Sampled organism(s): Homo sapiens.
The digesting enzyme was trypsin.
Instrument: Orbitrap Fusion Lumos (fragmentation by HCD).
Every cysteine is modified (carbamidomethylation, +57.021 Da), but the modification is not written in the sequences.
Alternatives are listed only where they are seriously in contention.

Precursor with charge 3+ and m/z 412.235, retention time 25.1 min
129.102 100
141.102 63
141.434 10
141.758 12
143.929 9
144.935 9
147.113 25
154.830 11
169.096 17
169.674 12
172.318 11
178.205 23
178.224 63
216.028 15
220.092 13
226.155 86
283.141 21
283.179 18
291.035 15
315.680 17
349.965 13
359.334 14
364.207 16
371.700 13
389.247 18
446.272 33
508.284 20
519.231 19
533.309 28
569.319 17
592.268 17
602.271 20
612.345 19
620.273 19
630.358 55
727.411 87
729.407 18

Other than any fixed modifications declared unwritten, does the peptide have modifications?
Yes, it is modified: a diglycine remnant of ubiquitin on K11.

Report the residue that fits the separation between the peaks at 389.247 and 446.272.
Taking the difference yields 57.025, in agreement with glycine (G), residue mass 57.021.

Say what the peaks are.
129.102 -> y(1)-H2O; 727.411 -> y(6); 226.155 -> int. PK; 141.102 -> a(2); 630.358 -> y(5); 446.272 -> y(3); 533.309 -> y(4); 147.113 -> y(1); 283.141 -> b(4); 508.284 -> b(6); 612.345 -> y(5)-H2O; 389.247 -> y(2); 569.319 -> y(11)(2+); 315.680 -> y(5)(2+); 169.096 -> b(2); 364.207 -> y(6)(2+)

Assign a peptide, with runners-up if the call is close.
PAGGPKPPSGK(gg)K
How sure: 0.99

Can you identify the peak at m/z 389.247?
m/z 389.247, ion y(2), the last 2 residues (KK), charge 1+.

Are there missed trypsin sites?
None were missed.

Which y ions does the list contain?
y1, y2, y3, y4, y5, y6 and y11.